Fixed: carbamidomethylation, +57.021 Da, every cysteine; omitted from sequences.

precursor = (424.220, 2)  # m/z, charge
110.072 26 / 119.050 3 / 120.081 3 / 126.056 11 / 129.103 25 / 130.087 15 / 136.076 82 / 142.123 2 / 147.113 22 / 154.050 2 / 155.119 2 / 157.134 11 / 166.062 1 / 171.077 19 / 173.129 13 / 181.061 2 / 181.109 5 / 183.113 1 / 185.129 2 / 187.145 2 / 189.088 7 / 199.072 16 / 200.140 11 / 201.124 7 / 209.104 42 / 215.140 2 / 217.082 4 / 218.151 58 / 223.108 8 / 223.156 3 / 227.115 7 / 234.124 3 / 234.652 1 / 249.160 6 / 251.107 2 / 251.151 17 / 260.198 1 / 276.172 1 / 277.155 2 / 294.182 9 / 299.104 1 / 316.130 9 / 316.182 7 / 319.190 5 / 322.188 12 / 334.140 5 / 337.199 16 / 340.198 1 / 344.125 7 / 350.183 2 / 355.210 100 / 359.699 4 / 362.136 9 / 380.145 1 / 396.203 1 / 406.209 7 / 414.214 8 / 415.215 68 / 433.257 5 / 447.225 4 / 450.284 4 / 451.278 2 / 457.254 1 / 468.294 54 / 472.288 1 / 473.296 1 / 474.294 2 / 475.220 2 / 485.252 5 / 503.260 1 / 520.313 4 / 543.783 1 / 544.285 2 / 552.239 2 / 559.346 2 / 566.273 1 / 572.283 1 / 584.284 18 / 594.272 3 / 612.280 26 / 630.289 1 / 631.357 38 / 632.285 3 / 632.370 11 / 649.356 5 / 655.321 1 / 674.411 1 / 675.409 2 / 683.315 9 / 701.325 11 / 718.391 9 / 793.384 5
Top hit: ESYLHAK
Confidence in the match: secure
Mods: none; Elemental formula: C38H58N10O12; Theoretical neutral mass: 846.4236 Da; Bond coverage: 6 of 6; Protein's organism: Homo sapiens; Order not fixed by the main ion series: none
Peaks accounted for: 147.11 = y1 | 218.15 = y2 | 355.21 = y3 | 468.29 = y4 | 234.65 = y4^2+ | 631.36 = y5 | 316.18 = y5^2+ | 718.39 = y6 | 359.70 = y6^2+ | 217.08 = b2 | 380.15 = b3 | 630.29 = b5 | 701.33 = b6 | 129.10 = y1-H2O | 130.09 = y1-NH3 | 200.14 = y2-H2O | 201.12 = y2-NH3 | 337.20 = y3-H2O | 450.28 = y4-H2O | 199.07 = b2-H2O | 362.14 = b3-H2O | 475.22 = b4-H2O | 612.28 = b5-H2O | 683.32 = b6-H2O | 189.09 = a2 | 415.22 = precursor-H2O^2+ | 181.11 = int(HA-CO) | 209.10 = int(HA) | 223.16 = int(LH-CO) | 249.16 = int(YL-CO) | 251.15 = int(LH) | 277.16 = int(YL) | 322.19 = int(LHA) | 414.21 = int(YLH) | 485.25 = int(YLHA) | 110.07 = H immonium | 136.08 = Y immonium

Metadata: Sample species: Homo sapiens. The fragments were produced by HCD.